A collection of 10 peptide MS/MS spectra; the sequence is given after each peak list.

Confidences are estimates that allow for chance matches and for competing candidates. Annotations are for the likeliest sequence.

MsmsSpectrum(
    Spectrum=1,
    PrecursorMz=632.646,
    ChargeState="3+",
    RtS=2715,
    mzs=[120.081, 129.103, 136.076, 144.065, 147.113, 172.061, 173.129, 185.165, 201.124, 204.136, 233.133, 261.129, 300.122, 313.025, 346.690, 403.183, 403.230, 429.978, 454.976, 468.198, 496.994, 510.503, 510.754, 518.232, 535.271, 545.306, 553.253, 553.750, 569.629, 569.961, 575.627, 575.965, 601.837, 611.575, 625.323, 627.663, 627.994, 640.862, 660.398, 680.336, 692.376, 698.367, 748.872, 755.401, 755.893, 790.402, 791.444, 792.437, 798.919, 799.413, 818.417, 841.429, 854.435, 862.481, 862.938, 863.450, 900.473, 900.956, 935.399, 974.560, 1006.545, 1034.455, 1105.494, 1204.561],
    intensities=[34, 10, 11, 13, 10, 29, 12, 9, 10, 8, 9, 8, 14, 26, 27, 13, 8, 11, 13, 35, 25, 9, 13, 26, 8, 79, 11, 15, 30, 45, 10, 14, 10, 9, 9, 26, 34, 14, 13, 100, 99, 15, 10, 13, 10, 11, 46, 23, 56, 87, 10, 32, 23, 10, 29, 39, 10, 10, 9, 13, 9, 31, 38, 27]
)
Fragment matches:
- y1+ +K, 147.113
- y2+ +G, 204.136
- y7+, 545.306
- y8+ +F, 692.376
- y8++, 346.690
- y9+ +V, 791.444
- y10+ +A, 862.481
- y13++ +YRV, 640.862
- y14++ +D, 698.367
- y15++ +N, 755.401
- y16++ +S, 798.919
- y17++ +Q, 862.938
- y17+++, 575.627
- b1+ +(ac)-E, 172.061
- b2+ +Q, 300.122
- b7+, 935.399
- b7++, 468.198
- b8+ +V, 1034.455
- b9+ +A, 1105.494
- b9++, 553.253
- b10+ +V, 1204.561
- y1-H2O+, 129.103
- y16-NH3++, 790.402
- y17-NH3++, 854.435
- a1+, 144.065
- immonium F, 120.081
- immonium Y, 136.076
- y17+++ iso1, 575.965
- y16++ iso1, 799.413
Proposed peptide: (ac)-EQSNDYRVAVFGAGGVGK
Match probability: 99%
Neutral mass: 1894.916 Da

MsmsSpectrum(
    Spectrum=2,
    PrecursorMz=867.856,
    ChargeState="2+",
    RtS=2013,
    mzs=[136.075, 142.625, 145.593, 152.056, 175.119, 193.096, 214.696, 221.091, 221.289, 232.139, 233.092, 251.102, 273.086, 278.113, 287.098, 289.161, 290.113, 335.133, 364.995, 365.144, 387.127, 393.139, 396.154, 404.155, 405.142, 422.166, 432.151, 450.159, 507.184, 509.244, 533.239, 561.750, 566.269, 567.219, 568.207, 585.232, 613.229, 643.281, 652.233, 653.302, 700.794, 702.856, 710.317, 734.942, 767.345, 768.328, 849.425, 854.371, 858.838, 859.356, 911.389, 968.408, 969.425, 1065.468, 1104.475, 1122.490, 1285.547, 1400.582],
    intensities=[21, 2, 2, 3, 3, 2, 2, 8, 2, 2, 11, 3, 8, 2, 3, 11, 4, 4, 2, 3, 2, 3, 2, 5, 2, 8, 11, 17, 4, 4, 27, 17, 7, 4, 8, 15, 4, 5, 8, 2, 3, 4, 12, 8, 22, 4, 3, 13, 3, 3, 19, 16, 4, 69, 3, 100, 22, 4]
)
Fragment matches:
- y1+ +R, 175.119
- y2+ +G, 232.139
- y3+ +G, 289.161
- y5+ +GY, 509.244
- y6+ +G, 566.269
- y7+ +S, 653.302
- y8+ +G, 710.317
- y9+ +G, 767.345
- y10+ +S, 854.371
- y11+ +G, 911.389
- y12+ +G, 968.408
- y13+ +P, 1065.468
- y13++, 533.239
- y14+ +G, 1122.490
- y14++, 561.750
- y15+ +Y, 1285.547
- y15++, 643.281
- y16+ +N(deam), 1400.582
- y16++, 700.794
- b2+ +YG, 221.091
- b3+ +G, 278.113
- b4+ +G, 335.133
- b5+ +N(deam), 450.159
- b6+ +Y, 613.229
- y14-H2O+, 1104.475
- b5-H2O+, 432.151
- b7-H2O+, 652.233
- a2+, 193.096
- a5+, 422.166
- a6+, 585.232
- p-H2O++, 858.838
- p-NH3++, 859.356
- internal GGGN(deam), 287.098
- internal SGGY, 365.144
- internal GGN(deam)Y, 393.139
- immonium Y, 136.075
Proposed peptide: YGGGN(deam)YGPGGSGGSGGYGGR
Match probability: 99%
Neutral mass: 1733.697 Da

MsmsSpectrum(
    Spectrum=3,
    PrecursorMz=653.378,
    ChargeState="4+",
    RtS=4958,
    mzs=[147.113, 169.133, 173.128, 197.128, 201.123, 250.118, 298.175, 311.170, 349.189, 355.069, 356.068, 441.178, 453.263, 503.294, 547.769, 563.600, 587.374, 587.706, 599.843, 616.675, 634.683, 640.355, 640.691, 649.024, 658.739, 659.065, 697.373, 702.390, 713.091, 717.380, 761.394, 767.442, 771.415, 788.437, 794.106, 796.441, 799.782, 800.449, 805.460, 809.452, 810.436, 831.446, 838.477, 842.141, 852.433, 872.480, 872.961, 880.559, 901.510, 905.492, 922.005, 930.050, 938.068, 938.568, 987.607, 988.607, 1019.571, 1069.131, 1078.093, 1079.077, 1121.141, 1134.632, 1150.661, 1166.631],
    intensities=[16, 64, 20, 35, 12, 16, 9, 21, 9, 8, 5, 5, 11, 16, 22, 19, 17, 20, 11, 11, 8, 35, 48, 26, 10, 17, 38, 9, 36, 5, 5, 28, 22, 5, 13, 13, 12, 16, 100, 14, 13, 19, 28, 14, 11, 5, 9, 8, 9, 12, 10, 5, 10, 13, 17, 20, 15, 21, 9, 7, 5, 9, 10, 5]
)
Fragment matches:
- y1+ +K, 147.113
- y16++, 880.559
- y16+++, 587.374
- y17++ +D, 938.068
- y18++ +V, 987.607
- y18+++, 658.739
- y19++ +Y, 1069.131
- y19+++, 713.091
- y20++ +Y, 1150.661
- y20+++, 767.442
- y21+++ +N, 805.460
- y22+++ +V, 838.477
- b2+ +PV, 197.128
- b3+ +N, 311.170
- a2+, 169.133
- internal NYY, 441.178
- y16+++ iso1, 587.706
- y17++ iso1, 938.568
Proposed peptide: PVNYYVDTAVRHVLLRQGVLGIK
Match probability: 90%
Neutral mass: 2609.483 Da

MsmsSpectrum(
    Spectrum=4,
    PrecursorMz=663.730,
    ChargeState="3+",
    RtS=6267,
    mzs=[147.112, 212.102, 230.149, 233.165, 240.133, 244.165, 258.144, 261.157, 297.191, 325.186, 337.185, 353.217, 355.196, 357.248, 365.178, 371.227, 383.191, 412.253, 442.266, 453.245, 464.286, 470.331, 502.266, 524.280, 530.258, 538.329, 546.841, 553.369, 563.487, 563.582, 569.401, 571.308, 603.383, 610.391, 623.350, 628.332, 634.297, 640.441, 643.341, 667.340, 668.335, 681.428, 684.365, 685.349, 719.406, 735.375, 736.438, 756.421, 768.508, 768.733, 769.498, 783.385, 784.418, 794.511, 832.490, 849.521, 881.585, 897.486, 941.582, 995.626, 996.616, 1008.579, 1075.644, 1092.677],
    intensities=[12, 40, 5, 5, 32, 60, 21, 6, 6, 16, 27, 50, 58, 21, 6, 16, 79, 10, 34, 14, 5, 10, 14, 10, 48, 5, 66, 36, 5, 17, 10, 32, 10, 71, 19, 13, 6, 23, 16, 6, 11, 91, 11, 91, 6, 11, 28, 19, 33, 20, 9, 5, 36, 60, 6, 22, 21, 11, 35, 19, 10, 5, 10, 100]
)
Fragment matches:
- y1+ +K, 147.112
- y2+ +P, 244.165
- y3+ +L, 357.248
- y4+ +L, 470.331
- y5+ +V, 569.401
- y6+ +A, 640.441
- y8+ +IQ, 881.585
- y9+ +N, 995.626
- y10+ +P, 1092.677
- y10++, 546.841
- y11++ +L, 603.383
- y13++ +GV, 681.428
- b3+ +GVT, 258.144
- b4+ +I, 371.227
- b5+ +A, 442.266
- b6+ +Q(deam), 571.308
- b7+ +G, 628.332
- b8+ +G, 685.349
- b9+ +V, 784.418
- y10-NH3+, 1075.644
- y10-NH3++, 538.329
- b3-H2O+, 240.133
- b4-H2O+, 353.217
- b8-H2O+, 667.340
- a3+, 230.149
- a9+, 756.421
- internal PN, 212.102
- internal LPN, 325.186
- internal IQAV, 412.253
- internal PNIQ, 453.245
- internal PNIQA, 524.280
- internal PNIQAV, 623.350
Proposed peptide: GVTIAQ(deam)GGVLPNIQAVLLPK
Match probability: 99%
Neutral mass: 1988.168 Da

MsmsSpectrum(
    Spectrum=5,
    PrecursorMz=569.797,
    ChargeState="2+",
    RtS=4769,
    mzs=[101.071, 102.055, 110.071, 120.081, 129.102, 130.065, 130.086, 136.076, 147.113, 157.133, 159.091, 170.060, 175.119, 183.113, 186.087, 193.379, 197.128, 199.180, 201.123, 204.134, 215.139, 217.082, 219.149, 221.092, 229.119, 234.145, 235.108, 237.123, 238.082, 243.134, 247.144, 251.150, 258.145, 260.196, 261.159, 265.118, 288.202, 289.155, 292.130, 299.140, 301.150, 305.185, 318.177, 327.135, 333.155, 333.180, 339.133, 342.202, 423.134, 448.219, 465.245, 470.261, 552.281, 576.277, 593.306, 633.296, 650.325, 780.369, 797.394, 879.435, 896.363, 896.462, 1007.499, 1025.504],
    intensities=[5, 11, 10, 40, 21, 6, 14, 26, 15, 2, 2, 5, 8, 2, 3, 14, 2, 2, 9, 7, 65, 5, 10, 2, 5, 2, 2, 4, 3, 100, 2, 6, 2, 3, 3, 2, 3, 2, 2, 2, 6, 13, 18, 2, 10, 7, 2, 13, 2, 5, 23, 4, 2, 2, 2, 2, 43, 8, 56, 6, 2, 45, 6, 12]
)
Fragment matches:
- y1+ +K, 147.113
- y2+ +G, 204.134
- y3+ +N, 318.177
- y4+ +F, 465.245
- y5+ +Q, 593.306
- y6+ +G, 650.325
- y7+ +F, 797.394
- y8+ +V, 896.462
- y9+ +E, 1025.504
- b2+ +IE, 243.134
- b3+ +V, 342.202
- y1-H2O+, 129.102
- y1-NH3+, 130.086
- y3-NH3+, 301.150
- y4-NH3+, 448.219
- y5-NH3+, 576.277
- y6-NH3+, 633.296
- y7-NH3+, 780.369
- y8-NH3+, 879.435
- y9-H2O+, 1007.499
- a2+, 215.139
- internal GQ, 186.087
- internal EV-CO, 201.123
- internal VF-CO, 219.149
- internal EV, 229.119
- internal VF, 247.144
- internal FGQ, 333.155
- immonium Q, 101.071
- immonium E, 102.055
- immonium F, 120.081
Proposed peptide: IEVFGQFNGK
Match probability: 99%
Neutral mass: 1137.579 Da

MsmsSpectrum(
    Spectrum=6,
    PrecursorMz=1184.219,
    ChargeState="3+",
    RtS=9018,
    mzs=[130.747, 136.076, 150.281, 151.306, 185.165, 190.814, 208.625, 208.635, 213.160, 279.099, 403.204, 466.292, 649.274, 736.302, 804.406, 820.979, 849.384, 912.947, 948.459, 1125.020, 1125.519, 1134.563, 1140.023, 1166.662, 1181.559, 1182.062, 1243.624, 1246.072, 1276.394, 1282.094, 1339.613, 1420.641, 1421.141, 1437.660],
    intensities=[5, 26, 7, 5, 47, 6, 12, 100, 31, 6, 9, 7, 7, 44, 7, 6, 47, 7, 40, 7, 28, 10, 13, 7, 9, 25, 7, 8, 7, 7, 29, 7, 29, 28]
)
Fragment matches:
- y3+ +NNR, 403.204
- y5+ +MD, 649.274
- y6+ +S, 736.302
- y7+ +L, 849.384
- y8+ +V, 948.459
- y10+ +SV, 1134.563
- y13+ +SDT, 1437.660
- y20++, 1125.020
- y21++ +L, 1181.559
- y22++ +E, 1246.072
- y13-NH3+, 1420.641
Proposed peptide: (ac)-FMKMFFDAELSQMQTHVSDTSVVLSMDNNR
Match probability: 90%
Neutral mass: 3549.635 Da

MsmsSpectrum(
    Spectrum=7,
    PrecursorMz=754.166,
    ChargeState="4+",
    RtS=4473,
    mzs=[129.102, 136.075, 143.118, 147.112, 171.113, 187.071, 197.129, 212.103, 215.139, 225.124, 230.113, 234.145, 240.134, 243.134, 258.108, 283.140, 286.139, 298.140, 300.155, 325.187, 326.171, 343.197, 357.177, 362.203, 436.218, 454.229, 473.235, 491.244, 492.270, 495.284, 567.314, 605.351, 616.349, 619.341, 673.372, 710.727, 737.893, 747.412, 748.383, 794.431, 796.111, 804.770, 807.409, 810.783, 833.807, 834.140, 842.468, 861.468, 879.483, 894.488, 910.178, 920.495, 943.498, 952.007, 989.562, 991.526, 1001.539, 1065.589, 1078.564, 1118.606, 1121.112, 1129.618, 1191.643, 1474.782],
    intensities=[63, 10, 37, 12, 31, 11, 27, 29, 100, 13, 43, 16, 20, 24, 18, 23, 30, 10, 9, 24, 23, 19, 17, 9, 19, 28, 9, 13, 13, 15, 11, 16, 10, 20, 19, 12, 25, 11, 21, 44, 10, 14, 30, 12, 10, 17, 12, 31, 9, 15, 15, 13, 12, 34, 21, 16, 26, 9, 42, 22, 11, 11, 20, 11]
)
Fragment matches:
- y1+ +K, 147.112
- y2+ +S, 234.145
- y3+ +Q, 362.203
- y4+ +E, 491.244
- y5+ +K, 619.341
- y6+ +E, 748.383
- y7+ +I, 861.468
- y8+ +K, 989.562
- y8++, 495.284
- y9+ +E, 1118.606
- y10++ +L, 616.349
- y11++ +N, 673.372
- y12+ +E, 1474.782
- y12++, 737.893
- y12+++, 492.270
- y13++ +L, 794.431
- y15++ +SL, 894.488
- y16++ +D, 952.007
- y17++ +V, 1001.539
- y18++ +K, 1065.589
- y18+++, 710.727
- y19++ +Q, 1129.618
- b2+ +EL, 243.134
- y1-H2O+, 129.102
- y4-H2O+, 473.235
- y14-NH3++, 842.468
- y16-NH3++, 943.498
- y19-NH3++, 1121.112
- b2-H2O+, 225.124
- b3-H2O+, 326.171
- b4-H2O+, 454.229
- b5-H2O+, 567.314
- a2+, 215.139
- internal TQ-H2O, 212.103
- internal TQ, 230.113
- internal EQ, 258.108
- internal LTQ-H2O, 325.187
- internal LTQ, 343.197
- internal LEN, 357.177
Proposed peptide: ELTQIK(carb)QKVDSLLENLEKIEKEQSK
Match probability: 95%
Neutral mass: 3012.635 Da

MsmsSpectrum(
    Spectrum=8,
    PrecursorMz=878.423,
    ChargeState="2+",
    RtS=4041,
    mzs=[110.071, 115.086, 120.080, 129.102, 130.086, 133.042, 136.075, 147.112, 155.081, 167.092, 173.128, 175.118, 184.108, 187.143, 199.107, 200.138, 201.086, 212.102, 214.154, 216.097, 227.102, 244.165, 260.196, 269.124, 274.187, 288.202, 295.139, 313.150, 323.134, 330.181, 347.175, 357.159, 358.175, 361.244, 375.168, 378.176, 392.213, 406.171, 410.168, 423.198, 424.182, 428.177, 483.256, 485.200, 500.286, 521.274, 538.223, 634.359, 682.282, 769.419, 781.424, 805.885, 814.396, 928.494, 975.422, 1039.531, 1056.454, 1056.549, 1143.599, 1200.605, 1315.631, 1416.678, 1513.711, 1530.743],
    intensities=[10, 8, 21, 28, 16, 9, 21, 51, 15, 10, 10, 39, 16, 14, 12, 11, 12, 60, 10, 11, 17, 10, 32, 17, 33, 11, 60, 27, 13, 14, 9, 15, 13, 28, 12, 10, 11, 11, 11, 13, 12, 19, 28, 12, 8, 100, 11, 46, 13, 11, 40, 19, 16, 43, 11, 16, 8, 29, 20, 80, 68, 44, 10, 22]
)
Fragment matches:
- y1+ +K, 147.112
- y2+ +I, 260.196
- y3+ +T, 361.244
- y4+ +C(cam), 521.274
- y5+ +I, 634.359
- y6+ +F, 781.424
- y7+ +F, 928.494
- y8+ +Q, 1056.549
- y10+ +GS, 1200.605
- y11+ +N(deam), 1315.631
- y12+ +T, 1416.678
- y14++ +PN, 814.396
- b10+, 975.422
- y1-H2O+, 129.102
- y1-NH3+, 130.086
- y8-NH3+, 1039.531
- y13-NH3+, 1513.711
- y14-NH3++, 805.885
- b4-NH3+, 323.134
- b5-H2O+, 423.198
- b5-NH3+, 424.182
- b6-H2O+, 538.223
- b8-H2O+, 682.282
- internal GP, 155.081
- internal PN-CO, 184.108
- internal PN, 212.102
- internal NT, 216.097
- internal GPN, 269.124
- internal PNT-H2O, 295.139
- internal PNT, 313.150
- internal IC(cam)T-H2O, 357.159
- internal IC(cam)T, 375.168
- internal PNTN(deam), 428.177
- internal PNTN(deam)G, 485.200
- immonium F, 120.080
- immonium C(cam), 133.042
Proposed peptide: AGPNTN(deam)GSQFFIC(cam)TIK
Match probability: 99%
Neutral mass: 1754.831 Da

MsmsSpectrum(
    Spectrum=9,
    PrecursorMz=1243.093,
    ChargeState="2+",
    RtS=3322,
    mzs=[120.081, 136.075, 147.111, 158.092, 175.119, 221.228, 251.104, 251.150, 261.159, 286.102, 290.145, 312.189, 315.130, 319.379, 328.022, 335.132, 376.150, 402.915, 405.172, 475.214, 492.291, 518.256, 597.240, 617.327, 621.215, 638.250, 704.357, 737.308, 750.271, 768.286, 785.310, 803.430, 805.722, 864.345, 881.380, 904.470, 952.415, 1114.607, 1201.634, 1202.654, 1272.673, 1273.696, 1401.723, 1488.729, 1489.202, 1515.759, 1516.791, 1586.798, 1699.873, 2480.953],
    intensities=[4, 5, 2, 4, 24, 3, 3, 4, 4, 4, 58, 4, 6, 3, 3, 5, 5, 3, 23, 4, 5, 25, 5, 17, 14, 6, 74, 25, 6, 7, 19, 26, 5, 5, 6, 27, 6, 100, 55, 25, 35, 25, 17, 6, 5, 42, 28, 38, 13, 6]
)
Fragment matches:
- y1+ +R, 175.119
- y2+ +D, 290.145
- y3+ +D, 405.172
- y4+ +I, 518.256
- y5+ +V, 617.327
- y6+ +S, 704.357
- y7+ +V, 803.430
- y8+ +T, 904.470
- y10+ +PL, 1114.607
- y11+ +S, 1201.634
- y12+ +A, 1272.673
- y13+ +E, 1401.723
- y14+ +N, 1515.759
- y15+ +A, 1586.798
- y16+ +L, 1699.873
- b6+, 638.250
- b7+ +F, 785.310
- y1-NH3+, 158.092
- b3-H2O+, 286.102
- b6-NH3+, 621.215
- b7-NH3+, 768.286
- b9-NH3+, 952.415
- internal FL, 261.159
- internal PLT, 312.189
- internal ANE, 315.130
- internal YGN, 335.132
- immonium F, 120.081
- immonium Y, 136.075
Proposed peptide: STDYGNFLANEASPLTVSVIDDR via the M+1 peak
Match probability: 90%
Neutral mass: 2484.171 Da (M+1 peak)

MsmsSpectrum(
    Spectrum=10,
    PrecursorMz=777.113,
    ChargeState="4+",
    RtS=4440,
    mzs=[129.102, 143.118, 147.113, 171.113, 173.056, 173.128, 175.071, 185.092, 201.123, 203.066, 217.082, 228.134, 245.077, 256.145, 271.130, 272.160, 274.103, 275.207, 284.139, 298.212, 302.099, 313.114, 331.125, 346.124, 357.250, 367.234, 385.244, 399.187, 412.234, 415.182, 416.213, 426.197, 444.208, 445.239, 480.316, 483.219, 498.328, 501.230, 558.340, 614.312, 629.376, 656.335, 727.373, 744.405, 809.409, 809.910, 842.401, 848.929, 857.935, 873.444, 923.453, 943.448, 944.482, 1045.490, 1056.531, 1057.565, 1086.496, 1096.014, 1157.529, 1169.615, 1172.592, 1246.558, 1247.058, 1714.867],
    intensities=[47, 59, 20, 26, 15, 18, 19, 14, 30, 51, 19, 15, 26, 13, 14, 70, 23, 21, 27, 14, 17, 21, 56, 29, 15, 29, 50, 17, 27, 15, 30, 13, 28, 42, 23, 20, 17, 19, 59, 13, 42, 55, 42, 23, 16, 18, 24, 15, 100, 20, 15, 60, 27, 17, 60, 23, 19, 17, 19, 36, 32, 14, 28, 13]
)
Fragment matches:
- y1+ +K, 147.113
- y2+ +K, 275.207
- y4+ +PW, 558.340
- y5+ +A, 629.376
- y6+ +D, 744.405
- y7+ +E, 873.444
- y8+ +A, 944.482
- y9+ +L, 1057.565
- y10+ +D, 1172.592
- y14++, 809.409
- y15+ +P, 1714.867
- y15++, 857.935
- y16++ +M, 923.453
- y18++ +DE, 1045.490
- y19++ +T, 1096.014
- y22++ +GDE, 1246.558
- b2+ +SD, 203.066
- b3+ +A, 274.103
- b4+ +G, 331.125
- b5+ +L, 444.208
- b6+ +G, 501.230
- b7+ +L, 614.312
- y1-H2O+, 129.102
- y6-NH3+, 727.373
- y15-H2O++, 848.929
- b4-H2O+, 313.114
- b5-H2O+, 426.197
- b6-H2O+, 483.219
- a2+, 175.071
- a5+, 416.213
- internal GL-CO, 143.118
- internal GL, 171.113
- internal GD, 173.056
- internal PS, 185.092
- internal TD, 217.082
- internal GLG, 228.134
- internal DE, 245.077
- internal PW-CO, 256.145
- internal PW, 284.139
- internal GDE, 302.099
- internal DET, 346.124
- internal PWK, 412.234
- internal LGDE, 415.182
- y14++ iso1, 809.910
- y22++ iso1, 1247.058
Proposed peptide: SDAGLGLGDETDEMPSTEKDLAEDAPWKK
Match probability: 99%
Neutral mass: 3104.423 Da

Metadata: Derived from Homo sapiens. For these spectra the fragmentation method was HCD.